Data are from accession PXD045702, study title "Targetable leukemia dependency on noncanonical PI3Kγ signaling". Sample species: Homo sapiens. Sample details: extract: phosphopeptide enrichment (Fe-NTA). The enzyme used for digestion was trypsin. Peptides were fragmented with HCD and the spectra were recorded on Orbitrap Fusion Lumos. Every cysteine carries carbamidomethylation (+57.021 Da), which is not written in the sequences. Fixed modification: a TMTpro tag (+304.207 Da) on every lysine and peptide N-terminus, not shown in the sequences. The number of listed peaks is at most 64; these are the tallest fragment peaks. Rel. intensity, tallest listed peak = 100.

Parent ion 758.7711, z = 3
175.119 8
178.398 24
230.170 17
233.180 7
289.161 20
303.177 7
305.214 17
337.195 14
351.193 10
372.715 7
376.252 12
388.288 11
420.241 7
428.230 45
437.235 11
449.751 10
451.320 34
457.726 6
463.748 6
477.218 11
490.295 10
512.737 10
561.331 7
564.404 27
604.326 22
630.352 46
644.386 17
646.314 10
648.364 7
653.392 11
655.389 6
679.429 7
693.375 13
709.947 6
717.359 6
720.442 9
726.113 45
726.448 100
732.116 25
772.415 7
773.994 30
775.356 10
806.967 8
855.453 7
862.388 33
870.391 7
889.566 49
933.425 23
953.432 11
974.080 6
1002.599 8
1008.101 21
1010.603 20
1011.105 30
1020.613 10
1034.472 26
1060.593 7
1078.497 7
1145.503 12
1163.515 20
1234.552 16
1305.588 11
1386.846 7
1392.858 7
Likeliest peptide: ANAS(ph)PQKPLDLK, probability 99%
Modified residues: phosphorylation on S4; Formula: C80[13C]21H172N19[15N]6O30P; Monoisotopic mass: 2273.2966 Da; Bond coverage: 9 of 11; From protein: Nuclear receptor corepressor 2 (NCOR2, Q9Y618); Protein positions: 953-964; Organism: Homo sapiens; Residues the ladder does not order: P5-Q6, P8-L9
Peaks accounted for:
- 726.448: precursor-H3PO4^3+ iso1
- 889.566: y5
- 630.352: b4-H3PO4
- 726.113: precursor-H3PO4^3+
- 451.320: y1
- 773.994: y8^2+
- 564.404: y2
- 644.386: b7-H3PO4^2+
- 305.214: intact tag
- 693.375: b7^2+
- 376.252: b1
- 953.432: b6
- 490.295: b2
- 806.967: b10-H3PO4^2+
- 679.429: y3
- 561.331: b3